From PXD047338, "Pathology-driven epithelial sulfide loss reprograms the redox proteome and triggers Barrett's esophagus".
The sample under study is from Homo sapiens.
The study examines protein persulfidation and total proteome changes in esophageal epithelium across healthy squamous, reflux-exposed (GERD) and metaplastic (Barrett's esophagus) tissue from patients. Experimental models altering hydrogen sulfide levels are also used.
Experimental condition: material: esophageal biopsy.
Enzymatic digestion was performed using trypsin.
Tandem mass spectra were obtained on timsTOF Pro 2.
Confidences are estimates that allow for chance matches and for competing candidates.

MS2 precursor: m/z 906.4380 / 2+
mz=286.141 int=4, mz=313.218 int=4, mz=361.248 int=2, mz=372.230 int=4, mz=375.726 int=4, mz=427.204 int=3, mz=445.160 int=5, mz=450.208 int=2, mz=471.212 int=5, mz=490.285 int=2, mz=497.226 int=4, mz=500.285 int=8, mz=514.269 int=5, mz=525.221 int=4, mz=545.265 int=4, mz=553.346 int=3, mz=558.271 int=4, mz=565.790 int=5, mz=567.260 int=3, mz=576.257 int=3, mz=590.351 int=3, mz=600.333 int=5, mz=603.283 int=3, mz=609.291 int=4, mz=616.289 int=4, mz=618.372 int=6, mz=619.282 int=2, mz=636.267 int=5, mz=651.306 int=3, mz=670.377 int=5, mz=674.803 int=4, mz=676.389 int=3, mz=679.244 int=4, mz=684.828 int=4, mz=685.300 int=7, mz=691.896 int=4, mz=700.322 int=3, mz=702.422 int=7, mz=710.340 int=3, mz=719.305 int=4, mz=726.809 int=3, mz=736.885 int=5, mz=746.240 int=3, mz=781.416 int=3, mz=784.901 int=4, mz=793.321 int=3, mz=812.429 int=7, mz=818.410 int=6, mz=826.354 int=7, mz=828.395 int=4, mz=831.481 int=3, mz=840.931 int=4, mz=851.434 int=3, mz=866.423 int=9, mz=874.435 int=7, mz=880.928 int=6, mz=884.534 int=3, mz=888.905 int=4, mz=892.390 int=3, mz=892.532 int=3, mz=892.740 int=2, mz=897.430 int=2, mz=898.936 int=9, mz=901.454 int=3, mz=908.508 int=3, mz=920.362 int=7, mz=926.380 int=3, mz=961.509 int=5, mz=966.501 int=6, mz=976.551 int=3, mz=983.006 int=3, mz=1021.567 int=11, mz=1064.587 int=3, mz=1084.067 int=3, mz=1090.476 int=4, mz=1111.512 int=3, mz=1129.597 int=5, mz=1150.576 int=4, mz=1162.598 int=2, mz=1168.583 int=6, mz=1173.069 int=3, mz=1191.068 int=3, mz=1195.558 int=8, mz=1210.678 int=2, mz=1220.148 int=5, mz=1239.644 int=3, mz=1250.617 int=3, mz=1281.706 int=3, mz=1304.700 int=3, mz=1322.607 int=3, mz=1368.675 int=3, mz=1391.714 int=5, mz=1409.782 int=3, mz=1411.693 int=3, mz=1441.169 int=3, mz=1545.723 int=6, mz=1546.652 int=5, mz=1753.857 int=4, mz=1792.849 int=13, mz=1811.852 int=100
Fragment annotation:
361.248  y3
490.285  y4
1021.567  y8
1168.583  y9
1239.644  y10
1368.675  y11
684.828  y11^2
920.362  b9
1322.607  b12
1150.576  y9-18
818.410  y14-18^2
897.430  parent-18^2
Top hit: GTGLDEAM(ox)EW(kyn)LVETLK
Conf.: 35%